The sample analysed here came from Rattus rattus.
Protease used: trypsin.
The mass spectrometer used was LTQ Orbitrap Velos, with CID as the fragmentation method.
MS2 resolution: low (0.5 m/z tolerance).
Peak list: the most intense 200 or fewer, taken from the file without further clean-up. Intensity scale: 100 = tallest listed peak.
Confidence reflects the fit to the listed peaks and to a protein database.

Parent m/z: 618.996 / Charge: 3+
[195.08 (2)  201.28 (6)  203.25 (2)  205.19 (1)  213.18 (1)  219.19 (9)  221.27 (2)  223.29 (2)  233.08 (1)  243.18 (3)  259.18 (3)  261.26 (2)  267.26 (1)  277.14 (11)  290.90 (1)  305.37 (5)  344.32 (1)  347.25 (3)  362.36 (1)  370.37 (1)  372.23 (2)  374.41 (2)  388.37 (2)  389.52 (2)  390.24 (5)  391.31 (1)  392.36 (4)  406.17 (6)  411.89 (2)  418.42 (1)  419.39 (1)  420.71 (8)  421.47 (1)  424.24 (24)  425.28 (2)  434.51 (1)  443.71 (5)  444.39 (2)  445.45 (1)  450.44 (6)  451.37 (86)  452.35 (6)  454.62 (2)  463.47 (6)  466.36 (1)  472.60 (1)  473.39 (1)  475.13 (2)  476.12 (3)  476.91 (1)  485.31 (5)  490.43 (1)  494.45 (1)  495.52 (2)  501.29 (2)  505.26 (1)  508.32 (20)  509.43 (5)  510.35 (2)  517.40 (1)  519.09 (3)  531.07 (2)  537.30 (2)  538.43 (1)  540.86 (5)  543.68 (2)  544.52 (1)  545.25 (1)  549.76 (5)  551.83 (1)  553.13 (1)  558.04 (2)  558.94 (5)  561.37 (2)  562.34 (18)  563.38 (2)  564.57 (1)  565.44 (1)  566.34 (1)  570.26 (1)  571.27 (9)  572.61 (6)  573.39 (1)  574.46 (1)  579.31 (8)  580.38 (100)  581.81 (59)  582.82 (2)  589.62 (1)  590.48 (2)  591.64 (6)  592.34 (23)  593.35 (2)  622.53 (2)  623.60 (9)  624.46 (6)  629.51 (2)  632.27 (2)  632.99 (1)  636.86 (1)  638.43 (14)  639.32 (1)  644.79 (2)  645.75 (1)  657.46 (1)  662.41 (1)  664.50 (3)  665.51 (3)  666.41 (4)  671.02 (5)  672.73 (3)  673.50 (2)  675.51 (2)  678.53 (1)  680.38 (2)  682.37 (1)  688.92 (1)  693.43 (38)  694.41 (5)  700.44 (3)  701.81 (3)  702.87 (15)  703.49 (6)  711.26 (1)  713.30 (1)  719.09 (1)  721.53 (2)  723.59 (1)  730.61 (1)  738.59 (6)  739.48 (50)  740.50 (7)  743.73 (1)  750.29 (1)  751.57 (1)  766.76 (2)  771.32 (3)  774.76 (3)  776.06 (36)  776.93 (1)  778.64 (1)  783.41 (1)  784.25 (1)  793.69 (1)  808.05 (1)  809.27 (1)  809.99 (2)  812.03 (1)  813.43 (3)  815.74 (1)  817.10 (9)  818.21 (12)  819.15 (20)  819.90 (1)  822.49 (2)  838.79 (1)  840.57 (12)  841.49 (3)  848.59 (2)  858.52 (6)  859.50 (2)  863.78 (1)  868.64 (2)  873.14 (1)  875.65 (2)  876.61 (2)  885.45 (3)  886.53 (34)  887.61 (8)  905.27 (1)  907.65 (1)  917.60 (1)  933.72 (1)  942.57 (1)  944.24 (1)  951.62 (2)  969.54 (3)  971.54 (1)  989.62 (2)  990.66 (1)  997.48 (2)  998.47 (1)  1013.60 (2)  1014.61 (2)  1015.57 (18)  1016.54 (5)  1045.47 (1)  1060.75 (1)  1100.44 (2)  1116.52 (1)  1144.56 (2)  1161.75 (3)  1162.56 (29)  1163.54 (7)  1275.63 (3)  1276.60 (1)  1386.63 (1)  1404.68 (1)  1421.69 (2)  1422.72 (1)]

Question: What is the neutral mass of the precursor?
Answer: M = (m/z − 1.00728) × 3 = 1853.966 Da.

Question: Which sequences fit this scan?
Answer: [iTRAQ8plex]-SAEFFEM[Oxidation]LEK[iTRAQ8plex]
Confidence: high
Close rivals: none

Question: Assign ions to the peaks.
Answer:
* 392.36 = b1
* 451.37 = y1
* 452.35 = y1 13C
* 463.47 = b2
* 485.31 = y5^2+
* 508.32 = b6^2+
* 558.94 = y6^2+
* 562.34 = y2-H2O
* 580.38 = y2
* 581.81 = b7^2+
* 592.34 = b3
* 593.35 = b3 13C
* 623.60 = y7-H2O^2+
* 638.43 = b8^2+
* 675.51 = y3-H2O
* 693.43 = y3
* 694.41 = y3 13C
* 702.87 = b9^2+
* 739.48 = b4
* 740.50 = b4 13C
* 840.57 = y4
* 841.49 = y4 13C
* 886.53 = b5
* 887.61 = b5 13C
* 969.54 = y5
* 1015.57 = b6
* 1016.54 = b6 13C
* 1162.56 = b7
* 1163.54 = b7 13C
* 1275.63 = b8
* 1276.60 = b8 13C